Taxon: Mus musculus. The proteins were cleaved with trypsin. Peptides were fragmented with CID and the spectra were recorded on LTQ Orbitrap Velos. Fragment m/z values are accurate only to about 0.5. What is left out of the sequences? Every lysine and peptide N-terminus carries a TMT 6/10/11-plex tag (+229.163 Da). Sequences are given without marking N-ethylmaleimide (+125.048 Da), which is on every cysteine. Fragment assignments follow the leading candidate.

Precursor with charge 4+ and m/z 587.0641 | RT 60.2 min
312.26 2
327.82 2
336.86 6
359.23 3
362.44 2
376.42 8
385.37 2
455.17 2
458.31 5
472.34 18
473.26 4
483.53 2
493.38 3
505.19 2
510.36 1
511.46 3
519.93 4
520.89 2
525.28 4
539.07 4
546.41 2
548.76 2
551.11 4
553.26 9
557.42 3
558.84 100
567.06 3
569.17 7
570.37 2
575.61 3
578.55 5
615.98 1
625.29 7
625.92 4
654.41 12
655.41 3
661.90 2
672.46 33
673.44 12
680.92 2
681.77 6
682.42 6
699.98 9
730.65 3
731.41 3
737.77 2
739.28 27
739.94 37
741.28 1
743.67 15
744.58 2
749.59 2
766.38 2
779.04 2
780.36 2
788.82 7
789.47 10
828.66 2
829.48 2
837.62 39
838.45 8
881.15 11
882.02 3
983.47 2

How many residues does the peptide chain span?
A total of 18 residues.

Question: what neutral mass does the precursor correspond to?
Neutral mass = 4 × (m/z − 1.00728) = 2344.227 Da.

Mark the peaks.
359.23 → b1
376.42 → y6 2+
472.34 → b2
473.26 → b2 iso1
557.42 → a3
558.84 → y14 3+
672.46 → b4
673.44 → b4 iso1
699.98 → b16 3+
739.28 → y12 2+
743.67 → b17 3+
837.62 → y14 2+
881.15 → y15 2+

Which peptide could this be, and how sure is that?
#1 EILSPVDIIDRNNHHNMV	99%

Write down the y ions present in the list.
y6, y12, y14 and y15.

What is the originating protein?
Phospholipid phosphatase 3 (Plpp3, Q99JY8), residues 295 to 312.

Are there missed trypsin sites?
Yes; the enzyme missed 1, after R11.

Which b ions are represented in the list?
b1, b2, b4, b16 and b17.